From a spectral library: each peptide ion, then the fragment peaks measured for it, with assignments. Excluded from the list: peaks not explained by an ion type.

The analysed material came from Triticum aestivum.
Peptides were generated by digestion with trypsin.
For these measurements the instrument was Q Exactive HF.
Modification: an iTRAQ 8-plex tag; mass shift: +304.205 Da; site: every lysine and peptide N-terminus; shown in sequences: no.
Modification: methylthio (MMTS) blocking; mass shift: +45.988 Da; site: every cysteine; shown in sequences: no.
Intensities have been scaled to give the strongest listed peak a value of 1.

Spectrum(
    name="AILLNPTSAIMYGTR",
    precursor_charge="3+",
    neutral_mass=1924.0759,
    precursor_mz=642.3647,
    Mz=[104.053,136.075,158.092,171.112,175.119,181.097,199.107,228.134,272.159,316.161,333.187,348.250,357.176,376.246,461.334,479.225,489.329,496.250,574.420,602.413,627.291,687.502,715.497,740.375,811.411,829.540,898.443,999.490,1078.531,1096.543,1210.588],
    intensity=[0.042,0.085,0.060,0.172,0.189,0.062,0.093,0.081,0.055,0.066,0.097,0.043,0.062,0.705,0.141,0.088,1.000,0.246,0.076,0.994,0.421,0.036,0.373,0.304,0.210,0.489,0.571,0.222,0.106,0.435,0.076],
    ion=["imm M","imm Y","y1-NH3","int PT-CO","y1","int PT-H2O","int PT","int LN","int SAI","y3-NH3","y3","a1","int PTSA","b1","a2","y4-NH3","b2","y4","a3","b3","y5","a4","b4","y6","y7","b5","y8","y9","y10-H2O","y10","y11"]
)
Certainty: 99%

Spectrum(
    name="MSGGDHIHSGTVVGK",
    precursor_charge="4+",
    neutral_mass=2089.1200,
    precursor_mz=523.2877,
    Mz=[104.053,110.071,305.209,445.211,451.315,501.753,508.338,570.278,607.406,613.796,642.310,683.825,692.829,752.353,889.410,974.499,1002.493],
    intensity=[0.126,0.490,0.124,0.158,0.275,0.068,1.000,0.195,0.254,0.080,0.085,0.398,0.101,0.128,0.216,0.087,0.257],
    ion=["imm M","imm H","whole tag","b6 2+","y1","b7 2+","y2","b8 2+","y3","b9 2+","b10 2+","b11-H2O 2+","b11 2+","b5","b6","a7","b7"]
)
Certainty: 99%

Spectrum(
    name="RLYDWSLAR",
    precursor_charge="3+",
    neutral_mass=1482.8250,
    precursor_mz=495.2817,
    Mz=[112.087,136.075,158.092,159.091,175.119,229.129,231.159,246.155,274.118,342.213,359.239,369.233,426.745,446.271,519.784,554.293,557.366,563.300,619.843,632.350,747.376,835.457,852.484,910.441,1023.519,1097.600,1107.576,1125.603],
    intensity=[0.145,0.535,0.225,0.341,0.737,0.127,0.140,0.065,0.046,0.048,0.115,0.070,1.000,0.294,0.110,0.140,0.197,0.212,0.074,0.736,0.229,0.119,0.108,0.092,0.067,0.057,0.063,0.052],
    ion=["imm R-NH3","imm Y","y1-NH3","imm W","y1","y2-NH3","b1 2+","y2","int WS","y3-NH3","y3","b3 2+","b4 2+","y4","b5 2+","b6-H2O 2+","b2-NH3","b6 2+","b7 2+","y5","y6","b4-NH3","b4","y7","y8","a6","b6-H2O","b6"]
)
Certainty: 99%

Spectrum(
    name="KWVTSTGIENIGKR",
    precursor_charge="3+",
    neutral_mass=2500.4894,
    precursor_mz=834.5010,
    Mz=[175.119,305.211,369.259,446.284,462.293,511.829,646.380,664.434,675.899,684.907,737.506,740.419,777.516,828.492,862.986,882.994,891.560,1020.603,1190.714,1291.753,1378.781,1479.839,1764.994],
    intensity=[0.957,0.565,0.792,0.494,0.619,0.743,0.629,0.610,0.486,0.577,1.000,0.309,0.327,0.956,0.375,0.725,0.568,0.870,0.753,0.562,0.668,0.906,0.340],
    ion=["y1","whole tag","b1 2+","y5 2+","b2 2+","b3 2+","y9 2+","y3","b7-H2O 2+","b7 2+","b1","y11 2+","y4","precursor-H2O 3+","b10 2+","y13 2+","y5","y6","y8","y9","y10","y11","y13"]
)
Certainty: 99%

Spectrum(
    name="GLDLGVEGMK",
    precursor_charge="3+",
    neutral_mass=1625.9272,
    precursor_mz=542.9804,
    Mz=[102.055,104.053,129.102,157.097,169.060,187.071,201.123,229.118,286.139,291.681,305.209,362.230,447.319,451.314,475.314,582.354,590.341,639.376,675.430,703.425,732.452,742.437,750.408,760.446,768.419,831.520,859.515,924.505,988.557,1045.577],
    intensity=[0.117,0.117,0.117,0.046,0.027,0.029,0.043,0.053,0.043,0.022,0.054,0.132,0.065,0.464,0.133,0.115,0.777,0.342,0.035,0.167,0.018,0.030,0.073,1.000,0.177,0.062,0.152,0.017,0.029,0.071],
    ion=["imm E","imm M","int GV-CO","int GV","int EG-H2O","int EG","int LD-CO","int LD","int DLG","y2 2+","whole tag","b1","a2","y1","b2","y2","b3","y3","a4","b4","a5","b5-H2O","y4-H2O","b5","y4","a6","b6","y6","b7","b8"]
)
Certainty: 99%

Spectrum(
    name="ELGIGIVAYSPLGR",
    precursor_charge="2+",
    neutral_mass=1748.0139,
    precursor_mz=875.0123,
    Mz=[112.087,136.075,158.092,175.119,305.209,425.250,434.251,442.277,529.311,547.336,604.361,717.441,763.409,774.459,862.473,887.541,975.561,1032.581,1057.650,1145.663,1202.687,1315.770],
    intensity=[0.160,0.431,0.146,0.670,0.143,0.205,1.000,0.324,0.157,0.344,0.355,0.204,0.208,0.200,0.304,0.209,0.151,0.751,0.170,0.147,0.606,0.765],
    ion=["imm R-NH3","imm Y","y1-NH3","y1","whole tag","y4-NH3","b1","y4","y5","b2","b3","b4","y7","b5","y8","b6","y9","y10","b8","y11","y12","y13"]
)
Certainty: 99%